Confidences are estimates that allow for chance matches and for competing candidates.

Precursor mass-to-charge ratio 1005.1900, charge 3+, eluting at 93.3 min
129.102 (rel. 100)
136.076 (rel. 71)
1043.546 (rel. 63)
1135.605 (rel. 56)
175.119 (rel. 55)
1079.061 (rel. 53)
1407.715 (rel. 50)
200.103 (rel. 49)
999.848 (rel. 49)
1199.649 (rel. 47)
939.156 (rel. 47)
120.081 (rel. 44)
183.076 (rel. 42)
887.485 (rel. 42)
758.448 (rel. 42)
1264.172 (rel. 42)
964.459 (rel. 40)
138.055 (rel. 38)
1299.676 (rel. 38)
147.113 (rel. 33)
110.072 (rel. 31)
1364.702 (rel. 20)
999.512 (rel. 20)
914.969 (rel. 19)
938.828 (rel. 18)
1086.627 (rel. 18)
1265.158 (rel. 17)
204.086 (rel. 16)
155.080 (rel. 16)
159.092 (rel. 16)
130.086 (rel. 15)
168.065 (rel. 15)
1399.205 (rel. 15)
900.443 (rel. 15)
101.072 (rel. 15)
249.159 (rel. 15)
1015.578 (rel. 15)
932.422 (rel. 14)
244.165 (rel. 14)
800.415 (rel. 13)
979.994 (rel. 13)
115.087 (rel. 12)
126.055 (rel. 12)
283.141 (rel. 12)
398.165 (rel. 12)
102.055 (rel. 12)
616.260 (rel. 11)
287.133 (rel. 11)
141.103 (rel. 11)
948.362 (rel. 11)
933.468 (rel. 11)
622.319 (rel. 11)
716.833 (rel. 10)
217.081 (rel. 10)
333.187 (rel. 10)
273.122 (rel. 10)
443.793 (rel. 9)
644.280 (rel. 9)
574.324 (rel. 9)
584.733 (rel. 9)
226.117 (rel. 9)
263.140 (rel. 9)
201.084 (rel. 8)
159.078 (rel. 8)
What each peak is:
175.119	y1 +R
333.187	y3 +AS
574.324	y5 +LQ
758.448	y7 +AL
887.485	y8 +E
1015.578	y9 +K
1086.627	y10 +A
914.969	y16++
1043.546	y18++ +KE
1079.061	y19++ +A
1135.605	y20++ +L
1199.649	y21++ +K
1264.172	y22++ +E
1299.676	y23++ +A
1407.715	y25++ +SE
200.103	b2 +AQ
287.133	b3 +S
616.260	b6 +EAE
964.459	b17++
1399.205	y25-NH3++
183.076	b2-NH3
398.165	b4-H2O
999.512	precursor-NH3+++
201.084	int(EA)
217.081	int(SE)
101.072	imm Q
102.055	imm E
999.848	precursor-NH3+++ iso1
Match: AQSEAEKLAKERQEAEEAKEALLQASR [0.99]
PTMs: none | Formula: C125H213N39O47 | Monoisotopic mass: 3012.5476 Da | Precursor error: +0.2 ppm | Matched intensity: 54% | Bonds covered: 16 of 26 | Taxon: Homo sapiens | Precursor neutral mass: 3012.548 Da

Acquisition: Sampled organism(s): Homo sapiens. The sample: material: fibroblast cells; treatment: interleukin 1-beta; extract: nuclear protein fraction; method: data-dependent LC-MS/MS, Q Exactive, label-free. Digestion: trypsin. Dissociation method: HCD.